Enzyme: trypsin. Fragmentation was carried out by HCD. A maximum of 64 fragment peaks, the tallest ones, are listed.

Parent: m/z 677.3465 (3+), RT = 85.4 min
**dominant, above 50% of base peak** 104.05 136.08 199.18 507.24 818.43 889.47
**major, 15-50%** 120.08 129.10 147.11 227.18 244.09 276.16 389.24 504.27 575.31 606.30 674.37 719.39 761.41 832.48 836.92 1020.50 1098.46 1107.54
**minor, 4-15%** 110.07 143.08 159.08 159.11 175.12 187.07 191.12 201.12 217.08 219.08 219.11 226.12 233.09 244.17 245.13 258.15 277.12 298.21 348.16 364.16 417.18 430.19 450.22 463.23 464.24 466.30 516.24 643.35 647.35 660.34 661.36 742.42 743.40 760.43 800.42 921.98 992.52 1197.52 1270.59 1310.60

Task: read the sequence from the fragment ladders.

The precursor has m/z 677.3465 and charge 3+, which gives a neutral mass of 2029.018 Da.

Here is the y series, read from the C-terminus and starting from water plus a proton (19.018):
y1 147.11: +128.09 = K
y2 276.16: +129.05 = E
y3 389.24: +113.08 = L/I
y4 504.27: +115.03 = D
y5 575.31: +71.04 = A
y6 674.37: +99.06 = V
y7 761.41: +87.04 = S
y8 818.43: +57.02 = G
y9 889.47: +71.04 = A
y10 1020.50: +131.03 = M
y11 1107.54: +87.04 = S
What remains between the final y ion and the whole peptide (MH+)? 922.48 = an unresolved gap

In the b series, reading runs from the N-terminus and begins at a proton (1.007):
b2 227.18: +226.17 = maybe L/I + L/I
b3 298.21: +71.03 = A
b(n) 661.36: +363.15 = an unresolved gap
b(n) 760.43: +99.07 = V

Between the cleavages of b 760.43 and y 1107.54, by the precursor mass: 163.06 = Y

What the steps support is (226.17 Da)A(363.15 Da)VYSMAGSVADLEK; they leave the rest open. L is written for L/I.

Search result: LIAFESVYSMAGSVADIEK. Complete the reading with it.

LI accounts for the 226.17 gap (calc. 226.168).
FES accounts for the 363.15 gap (calc. 363.143).
Its calculated mass is 2029.008 Da, and the precursor gives 2029.018.

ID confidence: 99%
Matched peaks:
  104.05 immonium M
  120.08 immonium F
  129.10 y1-H2O
  136.08 immonium Y
  147.11 y1
  159.08 int(AD-CO)
  187.07 int(AD)
  191.12 int(AF-CO)
  199.18 a2
  217.08 int(ES)
  219.08 int(SM)
  219.11 int(AF)
  227.18 b2
  258.15 y2-H2O
  276.16 y2
  277.12 int(FE)
  298.21 b3
  348.16 int(AFE)
  389.24 y3
  504.27 y4
  575.31 y5
  643.35 b6-H2O
  661.36 b6
  674.37 y6
  742.42 b7-H2O
  743.40 y7-H2O
  760.43 b7
  761.41 y7
  800.42 y8-H2O
  818.43 y8
  889.47 y9
  992.52 b9-H2O
  1020.50 y10
  1107.54 y11